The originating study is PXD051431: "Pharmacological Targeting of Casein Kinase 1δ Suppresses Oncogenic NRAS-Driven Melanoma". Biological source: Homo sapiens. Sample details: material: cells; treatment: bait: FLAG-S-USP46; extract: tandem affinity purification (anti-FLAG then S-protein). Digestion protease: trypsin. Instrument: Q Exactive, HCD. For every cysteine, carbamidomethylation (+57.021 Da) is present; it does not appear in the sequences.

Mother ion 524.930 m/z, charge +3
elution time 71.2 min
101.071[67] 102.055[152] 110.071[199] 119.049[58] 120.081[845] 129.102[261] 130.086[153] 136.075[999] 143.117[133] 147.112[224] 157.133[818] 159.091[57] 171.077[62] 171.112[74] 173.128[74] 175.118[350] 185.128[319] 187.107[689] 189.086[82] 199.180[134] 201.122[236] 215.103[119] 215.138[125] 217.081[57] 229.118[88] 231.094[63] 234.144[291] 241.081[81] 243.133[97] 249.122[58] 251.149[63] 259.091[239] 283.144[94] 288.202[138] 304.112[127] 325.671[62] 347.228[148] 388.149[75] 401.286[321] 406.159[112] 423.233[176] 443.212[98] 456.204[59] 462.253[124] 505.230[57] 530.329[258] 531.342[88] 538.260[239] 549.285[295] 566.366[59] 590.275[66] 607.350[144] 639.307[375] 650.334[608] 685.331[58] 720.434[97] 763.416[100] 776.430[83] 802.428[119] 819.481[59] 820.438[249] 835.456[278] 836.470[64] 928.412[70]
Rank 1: AIEEFYGLTSDISK
Certainty: 99%
Molecular formula: C71H109N15O25
Calculated monoisotopic mass: 1571.7719 Da
Share of listed intensity explained: 62%
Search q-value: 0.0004
Neutral mass: 1571.768 Da
Order taken from the database: A1-I2
Assignments:
m/z 147.112: y1
m/z 234.144: y2
m/z 347.228: y3
m/z 462.253: y4
m/z 549.285: y5
m/z 650.334: y6
m/z 325.671: y6++
m/z 763.416: y7
m/z 820.438: y8
m/z 185.128: b2
m/z 443.212: b4
m/z 590.275: b5
m/z 129.102: y1-H2O
m/z 130.086: y1-NH3
m/z 802.428: y8-H2O
m/z 157.133: a2
m/z 143.117: GL-CO internal
m/z 171.077: TS-H2O internal
m/z 171.112: GL internal
m/z 173.128: IS-CO internal
m/z 189.086: TS internal
m/z 201.122: IS internal
m/z 215.138: LT internal
m/z 229.118: DI internal
m/z 241.081: EE-H2O internal
m/z 243.133: IE internal
m/z 259.091: EE internal
m/z 304.112: TSD internal
m/z 388.149: EEF-H2O internal
m/z 406.159: EEF internal
m/z 102.055: imm E
m/z 120.081: imm F
m/z 136.075: imm Y